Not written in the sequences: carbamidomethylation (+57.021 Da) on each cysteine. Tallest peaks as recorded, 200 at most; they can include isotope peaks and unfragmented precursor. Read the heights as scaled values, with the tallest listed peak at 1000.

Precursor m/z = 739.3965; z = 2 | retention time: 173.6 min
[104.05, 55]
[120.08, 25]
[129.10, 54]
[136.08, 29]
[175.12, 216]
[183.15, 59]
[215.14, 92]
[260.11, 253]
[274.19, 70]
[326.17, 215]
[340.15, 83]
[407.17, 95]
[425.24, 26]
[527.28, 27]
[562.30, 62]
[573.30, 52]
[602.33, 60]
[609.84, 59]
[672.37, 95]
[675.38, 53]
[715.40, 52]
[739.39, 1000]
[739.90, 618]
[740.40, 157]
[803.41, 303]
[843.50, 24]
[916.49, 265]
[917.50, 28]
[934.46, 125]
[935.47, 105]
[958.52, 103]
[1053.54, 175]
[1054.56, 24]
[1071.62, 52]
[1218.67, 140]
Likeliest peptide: MQFLDKLAQEVR - 0.99
Error: +1.7 ppm
Explained intensity: 61%
Source protein: Co-chaperone protein HscB homolog (hscB, Q88PK5)
Protein positions: 154-165
Protein's organism: Pseudomonas putida
Peak annotations:
ion	m/z
immonium M	104.05
immonium F	120.08
y1	175.12
b2	260.11
y2	274.19
b3	407.17
y5	602.33
y10^2+	609.84
y6	715.40
p^2+	739.39
p^2+ isotope	739.90
p^2+ 2nd isotope	740.40
y7	843.50
y8	958.52
y9	1071.62
y10	1218.67

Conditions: Source species: Pseudomonas putida KT2440. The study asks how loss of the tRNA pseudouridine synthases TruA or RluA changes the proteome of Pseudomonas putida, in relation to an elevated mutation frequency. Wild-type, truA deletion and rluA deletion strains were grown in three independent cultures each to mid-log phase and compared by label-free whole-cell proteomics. The sample: strain: PaW85 (KT2440 isogenic); material: whole cells; genotype: truA deletion; medium: M9 glucose + casamino acids; time: mid-log phase. Digestion enzyme: trypsin. Acquisition instrument: LTQ Orbitrap XL.